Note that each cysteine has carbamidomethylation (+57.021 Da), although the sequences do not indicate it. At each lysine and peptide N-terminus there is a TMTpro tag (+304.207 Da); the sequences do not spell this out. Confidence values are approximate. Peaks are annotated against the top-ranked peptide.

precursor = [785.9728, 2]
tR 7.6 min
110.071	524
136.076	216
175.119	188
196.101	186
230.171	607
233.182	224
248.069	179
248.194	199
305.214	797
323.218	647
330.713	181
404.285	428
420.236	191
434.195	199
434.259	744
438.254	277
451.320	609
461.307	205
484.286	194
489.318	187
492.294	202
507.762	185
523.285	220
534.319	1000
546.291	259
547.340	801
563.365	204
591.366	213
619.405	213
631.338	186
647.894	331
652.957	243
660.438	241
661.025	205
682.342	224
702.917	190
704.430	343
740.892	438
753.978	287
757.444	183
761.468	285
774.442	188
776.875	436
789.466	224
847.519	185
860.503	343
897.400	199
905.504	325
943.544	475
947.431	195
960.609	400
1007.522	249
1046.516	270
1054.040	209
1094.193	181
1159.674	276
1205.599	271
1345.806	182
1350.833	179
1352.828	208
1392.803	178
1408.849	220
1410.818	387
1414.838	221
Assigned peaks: y1 +K = 451.320 | b1 +E = 434.259 | b2 +I = 547.340 | b4 +IE = 789.466 | b5 +A = 860.503 | b6 +M[Oxidation] = 1007.522 | y5-CH4SO = 847.519 | b6-CH4SO = 943.544 | a4 = 761.468 | intact tag = 305.214
ID: EIIEAM[Oxidation]LK
Confidence: 0.99
Other candidates: none
Modifications: oxidation on M6; Explained intensity: 24%; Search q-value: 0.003; Protein: Lysosome membrane protein 2 (SCARB2, Q14108); Location: 154-161; Species: Homo sapiens; Measured neutral mass: 1569.931 Da; Order taken from the database: I3-E4

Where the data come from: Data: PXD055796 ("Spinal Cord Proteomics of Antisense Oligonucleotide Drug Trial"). Species of origin: Homo sapiens. The digest was prepared with trypsin. Instrument used: Orbitrap Astral. Fragmentation used: HCD.